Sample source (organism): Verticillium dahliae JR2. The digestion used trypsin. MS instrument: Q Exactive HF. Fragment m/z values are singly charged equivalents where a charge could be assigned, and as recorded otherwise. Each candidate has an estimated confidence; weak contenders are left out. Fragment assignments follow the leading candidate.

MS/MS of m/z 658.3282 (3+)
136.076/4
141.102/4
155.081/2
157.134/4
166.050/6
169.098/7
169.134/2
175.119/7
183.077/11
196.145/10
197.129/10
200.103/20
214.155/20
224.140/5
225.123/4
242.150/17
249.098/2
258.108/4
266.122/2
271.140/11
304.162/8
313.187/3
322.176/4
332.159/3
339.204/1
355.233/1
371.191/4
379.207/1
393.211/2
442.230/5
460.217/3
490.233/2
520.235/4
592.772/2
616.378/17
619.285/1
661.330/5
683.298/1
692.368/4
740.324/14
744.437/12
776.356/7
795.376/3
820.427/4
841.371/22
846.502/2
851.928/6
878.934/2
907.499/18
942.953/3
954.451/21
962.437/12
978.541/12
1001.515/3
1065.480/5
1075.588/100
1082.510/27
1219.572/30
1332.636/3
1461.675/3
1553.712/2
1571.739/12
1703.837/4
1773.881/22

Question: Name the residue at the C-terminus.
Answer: Arginine, i.e. R.

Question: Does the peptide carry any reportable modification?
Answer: None.

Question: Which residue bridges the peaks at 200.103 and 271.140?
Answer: gap=71.037; residue=alanine (A); residue mass=71.037

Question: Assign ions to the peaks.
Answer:
175.119	y1+ +R
304.162	y2+ +E
520.235	y4+ +SE
683.298	y5+ +Y
740.324	y6+ +G
841.371	y7+ +T
954.451	y8+ +L
1082.510	y9+ +Q
1219.572	y10+ +H
795.376	y13++ +QEL
851.928	y14++ +L
1773.881	y15+ +A
200.103	b2+ +AQ
271.140	b3+ +A
1065.480	y9-NH3+
1571.739	y13-H2O+
878.934	y15-NH3++
942.953	y16-NH3++
183.077	b2-NH3+
1001.515	b9-H2O+
214.155	internal LQ-CO
242.150	internal LQ
258.108	internal QE
313.187	internal QAL
371.191	internal LQE
379.207	internal LHQ
442.230	internal ALQE
136.076	Imm-Y

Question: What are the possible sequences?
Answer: AQALQELHQLTGYSEER (confidence 0.99)